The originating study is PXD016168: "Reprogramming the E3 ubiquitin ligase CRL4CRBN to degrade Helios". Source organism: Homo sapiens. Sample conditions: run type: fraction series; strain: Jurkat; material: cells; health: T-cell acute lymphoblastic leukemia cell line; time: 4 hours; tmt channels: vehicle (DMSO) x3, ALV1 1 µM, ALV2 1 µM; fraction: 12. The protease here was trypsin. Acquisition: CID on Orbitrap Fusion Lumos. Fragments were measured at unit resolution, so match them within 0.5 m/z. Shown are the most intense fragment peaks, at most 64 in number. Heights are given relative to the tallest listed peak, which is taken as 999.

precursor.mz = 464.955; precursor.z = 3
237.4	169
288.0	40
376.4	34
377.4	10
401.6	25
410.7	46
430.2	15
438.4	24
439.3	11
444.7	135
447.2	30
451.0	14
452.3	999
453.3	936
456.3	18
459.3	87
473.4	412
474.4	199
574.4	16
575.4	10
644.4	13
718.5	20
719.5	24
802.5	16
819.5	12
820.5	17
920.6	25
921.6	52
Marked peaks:
237.4	y2++
288.0	y3++
376.4	y1
377.4	y1 isotope
459.3	prec-H2O+++
473.4	y2
574.4	y3
718.5	b4
819.5	b5
920.6	b6
921.6	y6
Peptide: (tmt)-LEVFTTPK(tmt) (99%)
Formula: C60[13C]8H111N11[15N]2O17; Intensity explained: 26%; Organism: Homo sapiens; Neutral mass: 1391.843 Da